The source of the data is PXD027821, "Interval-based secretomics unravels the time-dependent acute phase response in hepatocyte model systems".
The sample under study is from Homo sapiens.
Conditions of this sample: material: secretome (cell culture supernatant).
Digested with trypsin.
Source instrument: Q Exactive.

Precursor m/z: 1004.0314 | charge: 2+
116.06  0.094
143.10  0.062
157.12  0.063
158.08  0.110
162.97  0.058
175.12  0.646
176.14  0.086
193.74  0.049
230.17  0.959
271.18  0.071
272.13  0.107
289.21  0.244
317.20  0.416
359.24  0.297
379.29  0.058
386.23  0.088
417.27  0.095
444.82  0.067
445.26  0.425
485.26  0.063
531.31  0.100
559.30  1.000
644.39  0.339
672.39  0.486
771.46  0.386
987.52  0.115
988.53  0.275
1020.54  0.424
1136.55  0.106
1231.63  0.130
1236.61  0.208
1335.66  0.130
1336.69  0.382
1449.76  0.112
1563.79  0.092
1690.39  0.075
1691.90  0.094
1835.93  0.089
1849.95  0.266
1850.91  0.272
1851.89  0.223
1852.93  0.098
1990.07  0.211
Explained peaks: y(1) (175.12) | intact tag (230.17) | y(2)-NH3 (271.18) | internal AEA (272.13) | a(1) (289.21) | b(1) (317.20) | y(3) (359.24) | a(2) (417.27) | b(2) (445.26) | a(3) (531.31) | b(3) (559.30) | a(4) (644.39) | b(4) (672.39) | b(5) (771.46) | b(7) (987.52) | y(10) (1020.54) | y(12) (1236.61) | y(13) (1335.66)
Best hit: [+229.1629]-SQNIVTDSSSLSAEAIR (confidence 0.99)
Modified residues: a TMT 6/10/11-plex tag on the N-terminus
Chemical formula: C80[13C]4H144N23[15N]O32
Calculated monoisotopic mass: 2006.0483 Da
Mass error: -0.0 ppm
Explained intensity: 67%
Bond coverage: 8 of 16
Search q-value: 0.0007
Species: Homo sapiens
Measured neutral mass: 2006.048 Da
Residues the ladder does not order: T6-D7, S8-E14, A15-I16